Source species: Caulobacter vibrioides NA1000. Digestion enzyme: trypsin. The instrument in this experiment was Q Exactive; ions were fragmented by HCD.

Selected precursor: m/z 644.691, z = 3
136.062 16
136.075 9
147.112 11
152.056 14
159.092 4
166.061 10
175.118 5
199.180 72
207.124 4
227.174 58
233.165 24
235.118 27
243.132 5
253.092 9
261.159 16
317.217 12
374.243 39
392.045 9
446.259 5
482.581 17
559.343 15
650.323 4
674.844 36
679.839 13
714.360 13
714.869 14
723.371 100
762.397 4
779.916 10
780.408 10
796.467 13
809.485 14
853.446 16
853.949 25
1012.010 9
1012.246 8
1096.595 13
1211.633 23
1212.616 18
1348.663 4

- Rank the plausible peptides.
    LLFLPHDTADHIIEGLK (confident)

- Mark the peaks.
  [(147.112, "y1"), (199.180, "a2"), (207.124, "internal PH-CO"), (227.174, "b2"), (233.165, "internal LF-CO"), (235.118, "internal PH"), (243.132, "internal IE"), (253.092, "internal HD"), (261.159, "internal LF"), (317.217, "y3"), (374.243, "b3"), (446.259, "y4"), (559.343, "y5"), (674.844, "y12 2+"), (714.360, "y13-H2O 2+"), (723.371, "y13 2+"), (779.916, "y14 2+"), (809.485, "y7"), (853.446, "y15 2+"), (853.949, "y15 2+ isotope"), (1096.595, "y10")]

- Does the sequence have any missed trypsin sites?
  None.